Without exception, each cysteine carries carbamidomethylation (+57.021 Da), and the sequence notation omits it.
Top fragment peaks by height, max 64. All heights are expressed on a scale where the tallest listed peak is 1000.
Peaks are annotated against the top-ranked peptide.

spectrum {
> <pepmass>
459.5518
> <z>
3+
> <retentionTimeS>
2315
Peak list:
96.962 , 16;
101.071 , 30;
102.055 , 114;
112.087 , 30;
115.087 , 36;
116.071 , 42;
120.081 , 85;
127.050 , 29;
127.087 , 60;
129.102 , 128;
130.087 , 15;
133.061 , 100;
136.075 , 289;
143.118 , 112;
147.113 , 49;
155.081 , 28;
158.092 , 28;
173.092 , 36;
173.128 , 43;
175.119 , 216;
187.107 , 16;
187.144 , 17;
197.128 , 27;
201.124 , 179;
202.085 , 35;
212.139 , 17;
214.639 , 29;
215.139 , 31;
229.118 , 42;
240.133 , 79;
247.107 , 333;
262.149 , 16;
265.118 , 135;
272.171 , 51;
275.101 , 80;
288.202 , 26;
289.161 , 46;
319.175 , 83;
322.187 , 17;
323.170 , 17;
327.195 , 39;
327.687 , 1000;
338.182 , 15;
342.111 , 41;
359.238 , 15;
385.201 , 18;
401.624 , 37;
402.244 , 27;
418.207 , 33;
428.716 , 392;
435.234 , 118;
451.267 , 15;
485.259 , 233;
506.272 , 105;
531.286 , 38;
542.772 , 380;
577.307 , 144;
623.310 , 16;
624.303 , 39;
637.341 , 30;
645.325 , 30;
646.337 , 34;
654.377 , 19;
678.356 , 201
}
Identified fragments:
175.119: y1
272.171: y2
214.639: y3^2
327.687: y5^2
385.201: y6^2
428.716: y7^2
485.259: y8^2
542.772: y9^2
624.303: y10^2
158.092: y1-NH3
637.341: y5-NH3
319.175: y5-NH3^2
275.101: b2-H2O
102.055: a1
265.118: a2
173.128: internal IS-CO
201.124: internal IS
229.118: internal DI
112.087: imm(R-NH3)
136.075: imm(Y)
Best hit: Q(deam)YDISDPQ(deam)RPR
Match probability: 0.99
Modified residues: deamidation on Q1 and deamidation on Q8
Elemental formula: C58H89N17O22
Monoisotopic mass: 1375.6368 Da
Matched intensity: 59%
Source protein: Methanethiol oxidase (SELENBP1, Q13228)
Protein positions: 334-344

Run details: The sample originates from Homo sapiens. The protein sample was treated with trypsin for digestion. For these measurements the instrument was Q Exactive and fragmentation was done by HCD.